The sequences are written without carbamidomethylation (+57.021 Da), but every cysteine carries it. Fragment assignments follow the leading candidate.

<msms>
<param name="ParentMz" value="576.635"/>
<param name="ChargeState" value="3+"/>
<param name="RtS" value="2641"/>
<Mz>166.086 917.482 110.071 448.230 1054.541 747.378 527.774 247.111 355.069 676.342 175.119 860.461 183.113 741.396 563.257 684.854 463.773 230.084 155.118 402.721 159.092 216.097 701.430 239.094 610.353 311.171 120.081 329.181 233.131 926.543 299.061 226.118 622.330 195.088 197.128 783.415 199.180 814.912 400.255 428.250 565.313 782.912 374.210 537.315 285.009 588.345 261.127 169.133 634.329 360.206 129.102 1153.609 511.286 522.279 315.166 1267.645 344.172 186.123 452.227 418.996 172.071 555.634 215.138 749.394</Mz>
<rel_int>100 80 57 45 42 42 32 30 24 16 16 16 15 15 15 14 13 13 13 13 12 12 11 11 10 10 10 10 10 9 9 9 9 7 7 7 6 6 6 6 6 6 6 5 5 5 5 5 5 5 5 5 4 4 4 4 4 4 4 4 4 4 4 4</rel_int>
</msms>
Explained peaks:
- Imm-H, 110.071
- Imm-W, 159.092
- y1, 175.119
- b2-64, 183.113
- HG internal, 195.088
- LT-18 internal, 197.128
- LT internal, 215.138
- TN internal, 216.097
- M[Oxidation]L-28 internal, 233.131
- b2, 247.111
- M[Oxidation]L internal, 261.127
- LTN-18 internal, 311.171
- TNV internal, 315.166
- LTN internal, 329.181
- y2-17, 344.172
- LTNV internal, 428.250
- y3, 448.230
- TNVH internal, 452.227
- b5-64, 511.286
- y9^2, 527.774
- y4, 563.257
- b6-64, 610.353
- y11^2, 634.329
- y5, 676.342
- y12^2, 684.854
- y13^2, 741.396
- y6, 747.378
- y14-64^2, 782.912
- y14-64^2 isotope, 783.415
- y14^2, 814.912
- y7, 860.461
- y8, 917.482
- y9, 1054.541
- y10, 1153.609
- y11, 1267.645
First choice: VM[Oxidation]LTNVHGIALDSWR [99%]

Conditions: Proteolytic enzyme: trypsin. These are HCD spectra acquired on Q Exactive.